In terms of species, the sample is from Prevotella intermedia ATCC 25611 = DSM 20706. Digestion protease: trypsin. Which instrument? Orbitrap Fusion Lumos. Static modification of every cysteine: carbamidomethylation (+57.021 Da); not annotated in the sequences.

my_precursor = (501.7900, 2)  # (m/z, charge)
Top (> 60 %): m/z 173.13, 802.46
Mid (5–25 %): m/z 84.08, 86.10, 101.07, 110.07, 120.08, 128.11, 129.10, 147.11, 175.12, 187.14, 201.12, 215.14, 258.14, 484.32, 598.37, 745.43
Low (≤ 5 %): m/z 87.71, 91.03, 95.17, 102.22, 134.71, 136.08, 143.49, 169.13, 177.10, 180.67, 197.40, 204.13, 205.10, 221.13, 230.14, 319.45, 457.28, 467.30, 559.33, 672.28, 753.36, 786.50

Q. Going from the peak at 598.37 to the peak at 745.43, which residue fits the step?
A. Observed 147.06, residue mass 147.07, matched to phenylalanine (F).

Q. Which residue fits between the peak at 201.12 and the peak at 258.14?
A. For a gap of 57.02, the match is glycine (G), with residue mass 57.02.

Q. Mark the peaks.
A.
mz,ion
173.13,a2
802.46,y7
86.10,immonium L/I
201.12,b2
484.32,y4
598.37,y5
120.08,immonium F
175.12,y1
258.14,b3
745.43,y6
467.30,y4-NH3
205.10,int(GF)
177.10,int(GF-CO)

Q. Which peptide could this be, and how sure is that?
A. TVGFNPVLR - 99%

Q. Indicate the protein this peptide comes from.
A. Cell division protein (CUC04_02710, A0A2G9IF68), residues 48 to 56 (other genes whose proteins hold it: 13).

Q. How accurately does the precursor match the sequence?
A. Calculated m/z 501.7902 implies an error of -0.4 ppm.

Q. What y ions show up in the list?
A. y1, y4, y5, y6 and y7.

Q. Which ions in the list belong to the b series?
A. b2 and b3.